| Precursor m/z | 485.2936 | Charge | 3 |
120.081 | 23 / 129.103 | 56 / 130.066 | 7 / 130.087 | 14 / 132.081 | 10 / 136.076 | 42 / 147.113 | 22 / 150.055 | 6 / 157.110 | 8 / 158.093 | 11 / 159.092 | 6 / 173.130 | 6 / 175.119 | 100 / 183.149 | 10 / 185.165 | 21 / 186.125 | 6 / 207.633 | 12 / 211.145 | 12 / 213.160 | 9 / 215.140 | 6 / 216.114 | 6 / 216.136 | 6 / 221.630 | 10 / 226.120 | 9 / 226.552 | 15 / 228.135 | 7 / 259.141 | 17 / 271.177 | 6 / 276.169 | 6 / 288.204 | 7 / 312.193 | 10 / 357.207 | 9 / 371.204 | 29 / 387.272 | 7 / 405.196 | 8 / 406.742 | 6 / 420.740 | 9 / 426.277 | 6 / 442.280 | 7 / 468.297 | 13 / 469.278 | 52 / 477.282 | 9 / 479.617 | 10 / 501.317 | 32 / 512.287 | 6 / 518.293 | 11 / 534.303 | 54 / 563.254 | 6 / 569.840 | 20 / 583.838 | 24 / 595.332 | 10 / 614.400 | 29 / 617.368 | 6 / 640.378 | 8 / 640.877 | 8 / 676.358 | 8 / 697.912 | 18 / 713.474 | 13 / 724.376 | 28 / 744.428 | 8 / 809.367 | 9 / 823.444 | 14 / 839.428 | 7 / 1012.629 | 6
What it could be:
1. RRELGEVLNVIR: 99%
Mods: none
Chemical formula: C62H112N22O18
Calculated monoisotopic mass: 1452.8525 Da
Matched intensity: 48%
Backbone bonds with an ion: 8 of 11
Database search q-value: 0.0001
From protein: DUF2179 domain-containing protein (Ferpe_0217, H9UA25)
Position in protein: 255-266
Residues whose order the peaks leave open: L4-E6
Interpreted peaks: 175.119: y1, 288.204: y2, 387.272: y3, 501.317: y4, 614.400: y5, 713.474: y6, 157.110: b2++, 221.630: b3++, 371.204: b6++, 420.740: b7++, 477.282: b8++, 534.303: b9++, 583.838: b10++, 640.378: b11++, 158.093: y1-NH3, 271.177: y2-NH3, 640.877: y11-NH3++, 595.332: b5-NH3, 724.376: b6-NH3, 823.444: b7-NH3, 479.617: parent-NH3+++, 185.165: internal VL-CO, 213.160: internal VL, 228.135: internal LN

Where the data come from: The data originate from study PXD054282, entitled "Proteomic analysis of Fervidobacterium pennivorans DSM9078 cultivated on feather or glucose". The origin of the sample is Fervidobacterium pennivorans DSM 9078. Conditions of this sample: strain: DSM 9078; genome: CP003260. Digestion protease: trypsin. The instrument used was Orbitrap Exploris 480.